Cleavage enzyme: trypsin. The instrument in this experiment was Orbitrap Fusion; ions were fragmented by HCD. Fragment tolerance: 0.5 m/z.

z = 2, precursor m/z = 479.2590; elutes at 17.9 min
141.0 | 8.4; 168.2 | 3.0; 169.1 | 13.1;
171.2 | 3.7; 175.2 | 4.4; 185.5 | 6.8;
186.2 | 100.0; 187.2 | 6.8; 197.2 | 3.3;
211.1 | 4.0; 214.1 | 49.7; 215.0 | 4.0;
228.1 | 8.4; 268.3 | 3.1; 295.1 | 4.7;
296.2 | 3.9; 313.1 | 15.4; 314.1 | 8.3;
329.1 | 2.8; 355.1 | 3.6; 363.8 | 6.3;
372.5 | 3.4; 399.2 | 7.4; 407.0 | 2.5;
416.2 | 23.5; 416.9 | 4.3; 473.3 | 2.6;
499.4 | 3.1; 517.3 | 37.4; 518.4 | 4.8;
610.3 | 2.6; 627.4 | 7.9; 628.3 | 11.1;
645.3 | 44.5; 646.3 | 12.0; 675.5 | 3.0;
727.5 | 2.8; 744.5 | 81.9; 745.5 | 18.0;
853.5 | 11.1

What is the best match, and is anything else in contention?
1. NVVQTPGSR (confidence 0.99)

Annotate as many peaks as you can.
186.2 a2, 744.5 y7, 214.1 b2, 645.3 y6, 517.3 y5, 416.2 y4, 745.5 y7 M+1, 313.1 b3, 646.3 y6 M+1, 628.3 y6-NH3, 627.4 y6-H2O, 399.2 y4-NH3, 518.4 y5 M+1, 295.1 b3-H2O, 175.2 y1, 197.2 b2-NH3, 727.5 y7-NH3